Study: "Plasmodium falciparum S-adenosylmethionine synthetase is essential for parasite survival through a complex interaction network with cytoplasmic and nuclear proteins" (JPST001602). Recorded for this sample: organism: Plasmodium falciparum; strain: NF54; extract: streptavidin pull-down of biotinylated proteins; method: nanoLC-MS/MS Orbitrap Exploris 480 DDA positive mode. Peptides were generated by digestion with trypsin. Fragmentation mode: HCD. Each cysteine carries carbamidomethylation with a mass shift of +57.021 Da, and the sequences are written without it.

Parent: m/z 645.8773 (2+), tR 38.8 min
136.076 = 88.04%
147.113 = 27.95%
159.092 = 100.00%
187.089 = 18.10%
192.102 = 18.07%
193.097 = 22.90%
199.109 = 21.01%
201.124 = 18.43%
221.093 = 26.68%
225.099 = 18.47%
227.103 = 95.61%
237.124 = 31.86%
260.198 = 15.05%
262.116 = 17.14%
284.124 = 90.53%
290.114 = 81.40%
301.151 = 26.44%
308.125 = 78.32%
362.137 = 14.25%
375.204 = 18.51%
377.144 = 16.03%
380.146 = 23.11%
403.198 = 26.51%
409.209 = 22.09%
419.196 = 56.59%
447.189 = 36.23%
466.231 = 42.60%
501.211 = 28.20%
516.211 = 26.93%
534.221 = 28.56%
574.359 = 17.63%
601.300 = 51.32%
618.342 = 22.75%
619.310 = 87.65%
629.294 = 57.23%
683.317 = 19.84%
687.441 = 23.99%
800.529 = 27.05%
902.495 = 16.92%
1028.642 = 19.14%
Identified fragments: [(147.11, "y1 +K"), (260.20, "y2 +L"), (574.36, "y5 +SNL"), (301.15, "b3 +DKG"), (227.10, "b2-17"), (284.12, "b3-17")]
Candidates:
1. DKGKTVSSNLLK at M+1	0.55
2. another sequence or form	0.45
Precursor neutral mass: 1289.740 Da (M+1 peak)